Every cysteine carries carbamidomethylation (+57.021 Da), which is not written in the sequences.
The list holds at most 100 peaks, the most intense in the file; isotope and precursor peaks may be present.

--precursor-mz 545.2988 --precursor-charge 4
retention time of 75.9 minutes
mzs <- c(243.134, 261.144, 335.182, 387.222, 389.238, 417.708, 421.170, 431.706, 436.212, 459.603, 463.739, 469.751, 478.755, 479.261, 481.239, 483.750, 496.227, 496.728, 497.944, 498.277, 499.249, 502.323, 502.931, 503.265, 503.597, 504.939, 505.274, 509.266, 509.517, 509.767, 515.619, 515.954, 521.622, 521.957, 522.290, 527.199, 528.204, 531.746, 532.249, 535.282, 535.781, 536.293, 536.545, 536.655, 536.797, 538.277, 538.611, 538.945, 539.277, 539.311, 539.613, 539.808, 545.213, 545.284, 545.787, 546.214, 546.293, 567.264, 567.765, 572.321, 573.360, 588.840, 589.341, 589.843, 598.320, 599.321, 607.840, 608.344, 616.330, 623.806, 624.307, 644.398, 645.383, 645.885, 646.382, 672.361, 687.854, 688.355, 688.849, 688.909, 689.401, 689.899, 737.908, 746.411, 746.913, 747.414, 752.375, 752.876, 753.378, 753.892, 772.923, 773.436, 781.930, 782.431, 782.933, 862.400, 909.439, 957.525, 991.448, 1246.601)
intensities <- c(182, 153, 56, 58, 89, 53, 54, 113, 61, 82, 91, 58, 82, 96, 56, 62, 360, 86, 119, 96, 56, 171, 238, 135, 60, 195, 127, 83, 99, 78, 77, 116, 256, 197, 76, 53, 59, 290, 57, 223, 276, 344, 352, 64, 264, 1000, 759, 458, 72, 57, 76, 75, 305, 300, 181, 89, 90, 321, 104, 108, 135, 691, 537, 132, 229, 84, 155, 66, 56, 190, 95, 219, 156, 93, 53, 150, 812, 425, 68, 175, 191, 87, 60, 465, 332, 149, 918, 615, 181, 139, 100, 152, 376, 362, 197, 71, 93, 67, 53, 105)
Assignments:
| m/z | ion |
|---|---|
| 539.311 | y9^2+ |
| 588.840 | y10^2+ |
| 645.383 | y11^2+ |
| 459.603 | y12^3+ |
| 746.411 | y13^2+ |
| 497.944 | y13^3+ |
| 781.930 | y14^2+ |
| 521.622 | y14^3+ |
| 616.330 | b6 |
| 772.923 | y14-H2O^2+ |
| 499.249 | b5-H2O |
| 598.320 | b6-H2O |
| 335.182 | b7-H2O^2+ |
| 436.212 | b9-H2O^2+ |
| 498.277 | y13^3+ isotope |
| 521.957 | y14^3+ isotope |
| 522.290 | y14^3+ 2nd isotope |
| 539.808 | y9^2+ isotope |
| 589.341 | y10^2+ isotope |
| 589.843 | y10^2+ 2nd isotope |
| 599.321 | b6-H2O isotope |
| 645.885 | y11^2+ isotope |
| 646.382 | y11^2+ 2nd isotope |
| 746.913 | y13^2+ isotope |
| 747.414 | y13^2+ 2nd isotope |
| 782.431 | y14^2+ isotope |
| 782.933 | y14^2+ 2nd isotope |
Candidate peptides:
- EKASTVADSIVDALEKRKAF, very likely
PTMs: none
Chemical formula: C95H160N26O32
Calculated mass: 2177.1692 Da
Error: -1.4 ppm
Cleavages seen: 6 of 19
Organism: Chlamydomonas reinhardtii
Neutral mass: 2177.166 Da
Order not shown by the fragments: E1-V6, D12-F20

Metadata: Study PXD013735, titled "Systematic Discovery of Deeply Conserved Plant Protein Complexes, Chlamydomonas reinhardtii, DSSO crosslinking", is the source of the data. The material is from Chlamydomonas reinhardtii. The sample: run type: fraction series; strain: UTEX 90; material: whole-cell native extract; treatment: DSSO crosslinking (0.5 mM, 1 hour); extract: size exclusion chromatography fraction of native extract; fraction: SEC fraction 6. Digestion protease: chymotrypsin. Precursors were fragmented using CID; instrument: Orbitrap Fusion Lumos.